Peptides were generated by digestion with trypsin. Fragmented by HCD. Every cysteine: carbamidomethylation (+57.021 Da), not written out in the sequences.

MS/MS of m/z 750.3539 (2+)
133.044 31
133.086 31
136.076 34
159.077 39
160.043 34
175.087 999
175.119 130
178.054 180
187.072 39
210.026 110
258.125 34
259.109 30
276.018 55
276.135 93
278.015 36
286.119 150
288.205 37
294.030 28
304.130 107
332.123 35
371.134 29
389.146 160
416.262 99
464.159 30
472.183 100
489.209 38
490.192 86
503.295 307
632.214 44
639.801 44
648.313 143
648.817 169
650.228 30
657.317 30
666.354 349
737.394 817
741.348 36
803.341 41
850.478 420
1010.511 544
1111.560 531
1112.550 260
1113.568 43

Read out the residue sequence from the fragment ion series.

Neutral mass 1498.693 Da (precursor m/z 750.3539, 2+).

The y series goes from the C-terminus, and its starting value is water plus a proton (19.018):
y1 175.119: +156.101 = R
y2 288.205: +113.086 = L/I
y3 416.262: +128.057 = Q
y4 503.295: +87.033 = S
y5 666.354: +163.059 = Y
y6 737.394: +71.040 = A
y7 850.478: +113.084 = L/I
y8 1010.511: +160.033 = C(+57.02)
y9 1111.560: +101.049 = T
From the last y ion up to MH+: 388.14 = residues not identified by this step

b ladder from the N-terminus, baseline proton = 1.007:
b? 187.072: +186.065 = a gap that could be W, or A + D, or E + G
b? 389.146: +202.074 = a gap that could be A + M, or D + S
b? 490.192: +101.046 = T
b? 650.228: +160.036 = C(+57.02)

These steps get as far as <186.065><202.074>TCLAYSQLR, leaving the gaps open. Any L could be I.

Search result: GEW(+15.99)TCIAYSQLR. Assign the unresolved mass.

GE weighs 186.064, for the gap of 186.065.
W(+15.99) weighs 202.074, for the gap of 202.074.
The peptide's calculated mass is 1498.687 Da.

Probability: 90%
Fragment annotation: 133.04 (Imm-C(cam)); 136.08 (Imm-Y); 159.08 (a2); 175.12 (y1); 187.07 (b2); 276.14 (internal-W(+15.99)T-CO); 286.12 (internal-W(+15.99)T-H2O); 288.21 (y2); 304.13 (internal-W(+15.99)T); 332.12 (internal-EW(+15.99)); 371.13 (b3-H2O); 389.15 (b3); 416.26 (y3); 464.16 (internal-W(+15.99)TC); 472.18 (b4-H2O); 490.19 (b4); 503.30 (y4); 632.21 (b5-H2O); 648.31 (y10-H2O++); 648.82 (y10-H2O++ M+1); 650.23 (b5); 657.32 (y10++); 666.35 (y5); 737.39 (y6); 741.35 (p-H2O++); 850.48 (y7); 1010.51 (y8); 1111.56 (y9)